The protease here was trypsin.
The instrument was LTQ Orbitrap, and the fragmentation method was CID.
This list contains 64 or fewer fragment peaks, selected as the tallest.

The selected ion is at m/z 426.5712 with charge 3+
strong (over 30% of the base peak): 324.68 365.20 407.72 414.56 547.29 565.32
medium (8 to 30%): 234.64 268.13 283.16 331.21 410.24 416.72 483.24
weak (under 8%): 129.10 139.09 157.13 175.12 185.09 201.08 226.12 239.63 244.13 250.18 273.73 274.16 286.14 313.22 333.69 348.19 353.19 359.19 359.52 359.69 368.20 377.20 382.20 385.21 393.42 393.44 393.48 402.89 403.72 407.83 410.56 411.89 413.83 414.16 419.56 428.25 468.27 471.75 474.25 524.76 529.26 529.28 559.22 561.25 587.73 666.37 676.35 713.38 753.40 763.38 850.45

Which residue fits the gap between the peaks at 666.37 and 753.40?
The observed gap, 87.03, agrees with the residue mass of serine (S), 87.03.

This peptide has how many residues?
It has 12 residues.

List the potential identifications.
{"AIKDPSTPHGVR": 0.99}

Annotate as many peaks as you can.
175.12: y1
331.21: y3
468.27: y4
234.64: y4++
565.32: y5
283.16: y5++
666.37: y6
333.69: y6++
753.40: y7
377.20: y7++
850.45: y8
483.24: y9++
547.29: y10++
365.20: y10+++
402.89: y11+++
313.22: b3
428.25: b4
713.38: b7
474.25: b9++
324.68: y6-H2O++
368.20: y7-H2O++
416.72: y8-H2O++
410.24: b4-H2O
348.19: b7-H2O++
157.13: a2
185.09: PS internal
244.13: KD internal
268.13: PST-H2O internal
286.14: PST internal